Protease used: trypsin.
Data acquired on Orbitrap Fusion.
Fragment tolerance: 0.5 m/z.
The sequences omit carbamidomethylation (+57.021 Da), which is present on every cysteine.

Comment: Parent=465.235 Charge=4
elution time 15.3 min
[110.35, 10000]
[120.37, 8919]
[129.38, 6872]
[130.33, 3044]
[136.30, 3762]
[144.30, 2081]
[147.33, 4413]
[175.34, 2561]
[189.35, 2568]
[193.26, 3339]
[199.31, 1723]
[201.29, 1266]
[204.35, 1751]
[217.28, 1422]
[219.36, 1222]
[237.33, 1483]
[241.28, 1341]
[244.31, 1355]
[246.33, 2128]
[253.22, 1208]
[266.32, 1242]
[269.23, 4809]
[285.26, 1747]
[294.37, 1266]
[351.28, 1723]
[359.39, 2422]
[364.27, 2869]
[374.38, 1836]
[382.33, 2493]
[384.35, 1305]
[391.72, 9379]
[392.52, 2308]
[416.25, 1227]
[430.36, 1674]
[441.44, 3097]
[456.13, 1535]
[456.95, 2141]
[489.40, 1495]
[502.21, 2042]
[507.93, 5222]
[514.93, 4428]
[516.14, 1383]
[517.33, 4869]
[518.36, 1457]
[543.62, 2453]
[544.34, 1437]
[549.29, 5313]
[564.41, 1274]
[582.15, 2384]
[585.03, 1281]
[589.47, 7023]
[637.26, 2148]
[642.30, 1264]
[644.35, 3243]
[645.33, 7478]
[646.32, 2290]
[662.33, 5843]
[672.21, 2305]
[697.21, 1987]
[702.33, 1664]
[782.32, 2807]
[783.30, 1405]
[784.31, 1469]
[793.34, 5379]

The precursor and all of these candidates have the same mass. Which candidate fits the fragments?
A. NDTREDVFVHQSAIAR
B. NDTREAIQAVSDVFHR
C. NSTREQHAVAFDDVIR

A fits best. The counts of b and y ions that match are 16 for A, 6 for B and 7 for C.

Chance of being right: 99%
Peak annotations: y2 = 246.33, y3 = 359.39, y4 = 430.36, y5 = 517.33, y6 = 645.33, y7 = 782.32, y7(2+) = 391.72, y8(2+) = 441.44, y9(2+) = 514.93, y10(2+) = 564.41, b4(2+) = 244.31, b8(2+) = 489.40, imm H = 110.35, imm F = 120.37, y5+i = 518.36, y6+i = 646.32, y7+i = 783.30